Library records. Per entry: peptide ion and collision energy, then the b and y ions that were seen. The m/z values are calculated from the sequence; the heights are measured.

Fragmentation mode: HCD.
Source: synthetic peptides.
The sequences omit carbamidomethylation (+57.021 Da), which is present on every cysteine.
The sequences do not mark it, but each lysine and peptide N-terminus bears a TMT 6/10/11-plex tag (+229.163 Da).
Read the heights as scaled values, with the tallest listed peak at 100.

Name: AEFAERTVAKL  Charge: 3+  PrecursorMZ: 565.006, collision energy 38
132.102 <3.0> (y1)
301.207 <19.0> (b1)
430.250 <45.0> (b2)
458.811 <59.0> (y6++)
467.253 <50.0> (b6++)
489.360 <39.0> (y2)
517.777 <7.0> (b7++)
523.332 <3.0> (y7++)
558.851 <9.0> (y8++)
560.397 <100.0> (y3)
567.311 <5.0> (b8++)
577.318 <48.0> (b3)
602.830 <7.0> (b9++)
632.385 <45.0> (y9++)
648.355 <55.0> (b4)
659.465 <39.0> (y4)
696.906 <19.0> (y10++)
760.513 <42.0> (y5)
777.398 <40.0> (b5)
1204.652 <2.0> (b9)

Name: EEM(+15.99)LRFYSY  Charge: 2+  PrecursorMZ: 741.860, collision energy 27
182.081 <34.7> (y1)
269.113 <100.0> (y2)
359.213 <75.8> (b1)
432.177 <23.2> (y3)
452.742 <77.9> (b5++)
488.255 <92.6> (b2)
526.276 <18.9> (b6++)
579.245 <13.7> (y4)
607.807 <56.8> (b7++)
635.291 <52.6> (b3)
651.323 <90.5> (b8++)
735.346 <37.9> (y5)
748.375 <27.4> (b4)
848.430 <44.2> (y6)
995.466 <35.8> (y7)
1124.508 <35.8> (y8)

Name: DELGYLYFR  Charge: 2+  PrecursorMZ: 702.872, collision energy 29
175.119 <100.0> (y1)
322.187 <13.0> (y2)
345.197 <60.0> (b1)
474.240 <48.0> (b2)
485.251 <8.0> (y3)
587.324 <22.0> (b3)
598.335 <7.0> (y4)
644.345 <33.0> (b4)
761.398 <6.0> (y5)
807.409 <59.0> (b5)
818.420 <20.0> (y6)
920.493 <69.0> (b6)
931.504 <27.0> (y7)
1060.546 <30.0> (y8)
1083.556 <37.0> (b7)
1230.624 <15.0> (b8)

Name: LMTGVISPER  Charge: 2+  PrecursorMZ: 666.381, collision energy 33
175.119 <100.0> (y1)
343.254 <78.0> (b1)
401.214 <20.0> (y3)
474.295 <37.0> (b2)
488.246 <16.0> (y4)
575.342 <23.0> (b3)
601.330 <10.0> (y5)
632.364 <33.0> (b4)
700.399 <8.0> (y6)
731.432 <85.0> (b5)
757.420 <28.0> (y7)
844.516 <70.0> (b6)
858.468 <54.0> (y8)
931.548 <72.0> (b7)
989.508 <94.0> (y9)
1157.644 <39.0> (b9)

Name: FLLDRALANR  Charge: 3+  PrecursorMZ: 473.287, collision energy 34
175.119 <1.8> (y1)
237.145 <0.1> (y4++)
289.162 <0.3> (y2)
350.714 <6.9> (y6++)
360.199 <1.5> (y3)
377.239 <0.8> (b1)
408.228 <0.1> (y7++)
437.771 <1.7> (b5++)
464.770 <0.6> (y8++)
473.283 <100.0> (y4)
490.323 <2.2> (b2)
521.312 <0.6> (y9++)
529.832 <1.0> (b7++)
544.320 <2.3> (y5)
565.350 <1.5> (b8++)
603.407 <1.0> (b3)
622.372 <2.7> (b9++)
718.434 <2.4> (b4)
928.532 <0.3> (y8)

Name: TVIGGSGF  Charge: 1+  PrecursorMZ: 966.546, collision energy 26
331.218 <24.0> (b1)
424.183 <3.0> (y5)
430.286 <76.0> (b2)
537.267 <6.0> (y6)
543.370 <100.0> (b3)
600.392 <37.0> (b4)
636.335 <5.0> (y7)
657.413 <31.0> (b5)
744.445 <48.0> (b6)
801.467 <28.0> (b7)

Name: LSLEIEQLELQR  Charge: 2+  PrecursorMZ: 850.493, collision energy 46
175.119 <58.0> (y1)
303.178 <11.0> (y2)
343.254 <41.0> (b1)
416.262 <26.0> (y3)
430.286 <47.0> (b2)
543.370 <27.0> (b3)
545.304 <7.0> (y4)
658.388 <6.0> (y5)
672.413 <100.0> (b4)
785.497 <31.0> (b5)
786.447 <13.0> (y6)
914.540 <26.0> (b6)
1028.573 <8.0> (y8)
1042.598 <12.0> (b7)
1155.682 <1.0> (b8)
1157.616 <3.0> (y9)
1270.700 <2.0> (y10)
1357.732 <4.0> (y11)